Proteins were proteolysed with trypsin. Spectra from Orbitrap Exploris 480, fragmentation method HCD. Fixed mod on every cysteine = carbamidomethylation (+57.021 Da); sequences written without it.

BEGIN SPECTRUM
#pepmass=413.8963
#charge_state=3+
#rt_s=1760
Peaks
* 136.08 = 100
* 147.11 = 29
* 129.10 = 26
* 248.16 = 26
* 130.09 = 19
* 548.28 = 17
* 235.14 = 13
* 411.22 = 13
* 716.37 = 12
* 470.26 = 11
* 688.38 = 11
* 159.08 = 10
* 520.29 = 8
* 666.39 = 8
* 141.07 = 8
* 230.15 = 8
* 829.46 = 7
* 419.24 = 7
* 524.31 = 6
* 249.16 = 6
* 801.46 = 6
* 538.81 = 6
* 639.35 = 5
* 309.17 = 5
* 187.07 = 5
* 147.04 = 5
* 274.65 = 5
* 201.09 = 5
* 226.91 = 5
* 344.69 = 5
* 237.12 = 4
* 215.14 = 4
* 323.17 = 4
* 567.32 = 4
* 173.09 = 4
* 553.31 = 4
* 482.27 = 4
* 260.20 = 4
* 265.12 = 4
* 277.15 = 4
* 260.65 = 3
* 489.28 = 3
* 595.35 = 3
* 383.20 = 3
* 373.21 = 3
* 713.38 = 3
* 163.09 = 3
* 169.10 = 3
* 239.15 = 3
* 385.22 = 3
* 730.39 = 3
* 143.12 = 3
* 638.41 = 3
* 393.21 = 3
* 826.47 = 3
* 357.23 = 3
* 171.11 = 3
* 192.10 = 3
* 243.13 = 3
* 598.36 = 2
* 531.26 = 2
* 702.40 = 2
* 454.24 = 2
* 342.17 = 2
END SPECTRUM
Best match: YVREPALYTK
Match probability: 99%
Mods: none; Molecular formula: C58H90N14O16; Mass error: +0.9 ppm; Bonds covered: 9 of 9; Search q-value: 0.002; Precursor neutral mass: 1238.667 Da; Stretches of unproven order: none
Annotated peaks: y1 (147.11), y2 (248.16), y3 (411.22), y4 (524.31), y5 (595.35), y8^2 (489.28), y9^2 (538.81), b3 (419.24), b4 (548.28), b4^2 (274.65), b5^2 (323.17), b6 (716.37), b7 (829.46), y1-18 (129.10), y1-17 (130.09), y2-18 (230.15), y3-18 (393.21), b4-17 (531.26), a2 (235.14), a4 (520.29), a6 (688.38), a7 (801.46), int. PA (169.10), int. YT-28 (237.12), int. LY-28 (249.16), int. YT (265.12), int. LY (277.15), int. REP (383.20), int. VRE (385.22), int. REPA (454.24), int. VREP (482.27), imm Y (136.08)